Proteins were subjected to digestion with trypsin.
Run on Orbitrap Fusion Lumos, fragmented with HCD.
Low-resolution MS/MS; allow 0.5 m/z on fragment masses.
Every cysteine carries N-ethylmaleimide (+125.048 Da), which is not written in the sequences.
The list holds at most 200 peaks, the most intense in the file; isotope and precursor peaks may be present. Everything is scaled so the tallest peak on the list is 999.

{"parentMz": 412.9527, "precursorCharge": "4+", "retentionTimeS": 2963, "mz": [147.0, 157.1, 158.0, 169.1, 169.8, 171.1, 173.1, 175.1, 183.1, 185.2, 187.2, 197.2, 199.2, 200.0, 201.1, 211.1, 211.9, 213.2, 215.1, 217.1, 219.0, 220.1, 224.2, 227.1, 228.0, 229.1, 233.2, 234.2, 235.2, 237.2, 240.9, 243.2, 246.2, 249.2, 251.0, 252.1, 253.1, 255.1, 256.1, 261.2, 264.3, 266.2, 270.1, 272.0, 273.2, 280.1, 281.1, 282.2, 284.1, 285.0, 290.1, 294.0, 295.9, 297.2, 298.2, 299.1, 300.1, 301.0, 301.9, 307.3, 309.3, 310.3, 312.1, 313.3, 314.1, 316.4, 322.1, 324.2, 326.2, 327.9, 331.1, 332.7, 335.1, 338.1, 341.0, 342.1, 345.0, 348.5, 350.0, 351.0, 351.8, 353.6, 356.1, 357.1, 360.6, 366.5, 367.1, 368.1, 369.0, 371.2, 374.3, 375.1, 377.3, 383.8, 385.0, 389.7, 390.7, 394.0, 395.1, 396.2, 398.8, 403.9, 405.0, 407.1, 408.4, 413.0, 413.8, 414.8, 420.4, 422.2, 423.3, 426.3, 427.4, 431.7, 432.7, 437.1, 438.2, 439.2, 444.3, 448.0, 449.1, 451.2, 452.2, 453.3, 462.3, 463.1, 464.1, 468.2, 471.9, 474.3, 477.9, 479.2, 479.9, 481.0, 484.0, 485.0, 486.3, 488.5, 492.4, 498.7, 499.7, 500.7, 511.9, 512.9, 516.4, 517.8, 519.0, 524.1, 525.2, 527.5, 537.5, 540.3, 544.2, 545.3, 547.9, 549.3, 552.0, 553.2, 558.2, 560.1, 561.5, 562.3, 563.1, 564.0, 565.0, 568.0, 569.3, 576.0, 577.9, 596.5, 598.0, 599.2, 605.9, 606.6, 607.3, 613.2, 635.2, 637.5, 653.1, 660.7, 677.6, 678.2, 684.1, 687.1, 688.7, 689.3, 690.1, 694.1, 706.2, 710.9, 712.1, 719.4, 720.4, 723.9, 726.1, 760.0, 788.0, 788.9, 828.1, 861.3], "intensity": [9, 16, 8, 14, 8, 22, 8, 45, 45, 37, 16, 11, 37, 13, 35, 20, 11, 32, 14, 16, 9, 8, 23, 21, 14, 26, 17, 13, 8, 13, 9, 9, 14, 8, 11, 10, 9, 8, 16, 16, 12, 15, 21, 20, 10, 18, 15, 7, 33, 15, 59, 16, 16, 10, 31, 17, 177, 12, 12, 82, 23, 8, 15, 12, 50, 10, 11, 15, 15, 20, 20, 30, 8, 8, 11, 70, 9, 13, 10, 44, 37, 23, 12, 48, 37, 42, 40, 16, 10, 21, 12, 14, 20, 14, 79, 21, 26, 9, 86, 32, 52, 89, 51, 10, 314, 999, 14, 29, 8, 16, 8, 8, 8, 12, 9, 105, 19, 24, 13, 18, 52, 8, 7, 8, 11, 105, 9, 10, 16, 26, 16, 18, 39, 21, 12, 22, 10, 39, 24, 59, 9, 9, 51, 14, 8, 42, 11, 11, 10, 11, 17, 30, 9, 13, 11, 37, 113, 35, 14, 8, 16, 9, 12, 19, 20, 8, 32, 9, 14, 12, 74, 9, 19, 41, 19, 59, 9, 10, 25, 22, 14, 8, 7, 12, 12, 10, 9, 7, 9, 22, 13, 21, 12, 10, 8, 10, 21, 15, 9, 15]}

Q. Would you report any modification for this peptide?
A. None to report.

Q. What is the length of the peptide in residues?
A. Peptide length = 13 residues.

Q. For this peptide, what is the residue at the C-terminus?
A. That is arginine (R).

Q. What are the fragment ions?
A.
175.1: y1+
290.1: y2+
437.1: y3+
552.0: y4+
653.1: y5+
861.3: y7+
211.1: b2+
463.1: b7++
498.7: b8++
606.6: b10++
183.1: a2+
408.4: precursor-H2O++++
438.2: y3+ M+1

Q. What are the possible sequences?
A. PLCIHVHATDFDR
Estimated confidence: almost certain
Competing matches: none close